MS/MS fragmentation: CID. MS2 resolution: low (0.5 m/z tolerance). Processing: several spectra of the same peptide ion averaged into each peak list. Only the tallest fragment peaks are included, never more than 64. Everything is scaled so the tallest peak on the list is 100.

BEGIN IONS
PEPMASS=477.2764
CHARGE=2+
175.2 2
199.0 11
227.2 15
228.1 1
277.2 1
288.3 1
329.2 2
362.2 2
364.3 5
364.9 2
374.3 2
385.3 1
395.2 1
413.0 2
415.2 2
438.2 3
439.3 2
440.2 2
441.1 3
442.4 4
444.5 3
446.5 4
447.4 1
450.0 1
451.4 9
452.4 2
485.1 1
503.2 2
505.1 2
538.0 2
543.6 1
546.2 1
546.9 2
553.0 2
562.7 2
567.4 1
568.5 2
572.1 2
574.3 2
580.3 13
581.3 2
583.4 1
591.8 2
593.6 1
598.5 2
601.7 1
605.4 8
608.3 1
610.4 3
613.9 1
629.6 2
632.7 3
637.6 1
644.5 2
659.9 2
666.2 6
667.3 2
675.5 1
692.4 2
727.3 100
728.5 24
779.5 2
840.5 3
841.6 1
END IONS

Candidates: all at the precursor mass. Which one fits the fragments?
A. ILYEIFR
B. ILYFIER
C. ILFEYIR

C fits best. Count the b and y ions that match: 7 for A, 6 for B and 12 for C.

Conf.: 99%
Assignments:
- y5, 727.3
- b2, 227.2
- y4, 580.3
- y3, 451.4
- y5²⁺, 364.3
- y6, 840.5
- b3, 374.3
- y4 13C, 581.3
- y3 13C, 452.4
- y6 13C, 841.6